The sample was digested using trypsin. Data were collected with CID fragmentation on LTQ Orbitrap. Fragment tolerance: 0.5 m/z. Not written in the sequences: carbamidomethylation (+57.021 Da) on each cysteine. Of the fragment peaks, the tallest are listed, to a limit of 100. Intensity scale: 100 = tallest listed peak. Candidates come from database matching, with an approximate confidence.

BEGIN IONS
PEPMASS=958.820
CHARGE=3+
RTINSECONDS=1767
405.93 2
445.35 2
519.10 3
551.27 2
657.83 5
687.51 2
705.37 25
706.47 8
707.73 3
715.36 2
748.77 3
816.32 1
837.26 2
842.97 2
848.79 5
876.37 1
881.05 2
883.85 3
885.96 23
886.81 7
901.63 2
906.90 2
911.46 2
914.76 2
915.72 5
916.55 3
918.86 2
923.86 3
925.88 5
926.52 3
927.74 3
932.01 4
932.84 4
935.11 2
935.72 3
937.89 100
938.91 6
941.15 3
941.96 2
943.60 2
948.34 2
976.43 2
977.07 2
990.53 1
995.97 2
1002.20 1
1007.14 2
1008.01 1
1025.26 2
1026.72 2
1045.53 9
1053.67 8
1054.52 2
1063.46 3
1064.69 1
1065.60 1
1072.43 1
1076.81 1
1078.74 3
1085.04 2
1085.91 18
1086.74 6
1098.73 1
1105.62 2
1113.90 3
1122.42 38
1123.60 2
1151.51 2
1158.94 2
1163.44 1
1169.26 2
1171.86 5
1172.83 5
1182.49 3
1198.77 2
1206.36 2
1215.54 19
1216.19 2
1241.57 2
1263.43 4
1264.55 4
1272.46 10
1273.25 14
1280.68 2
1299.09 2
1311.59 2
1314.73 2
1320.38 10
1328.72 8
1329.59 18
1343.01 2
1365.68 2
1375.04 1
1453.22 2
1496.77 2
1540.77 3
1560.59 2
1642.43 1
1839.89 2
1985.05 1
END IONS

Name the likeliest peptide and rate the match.
  AM[+15.9949]LNSVTQEDLKVDRLPGADYPNPSK [firm, 99%]

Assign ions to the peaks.
657.83 y12++; 705.37 y6; 706.47 y6 13C; 885.96 y16++; 915.72 b16++; 1045.53 y10; 1085.91 b20++; 1122.42 y20++; 1171.86 y21++; 1215.54 b22++ or y22++; 1272.46 y23++ or b23++; 1329.59 b12-NH3

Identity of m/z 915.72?
Identity of m/z 915.72: b16++ - the first 16 residues (AMLNSVTQEDLKVDRL), charge 2+.

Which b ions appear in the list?
b16 and b20.

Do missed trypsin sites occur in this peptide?
The sequence shows 2: after K12 and R15.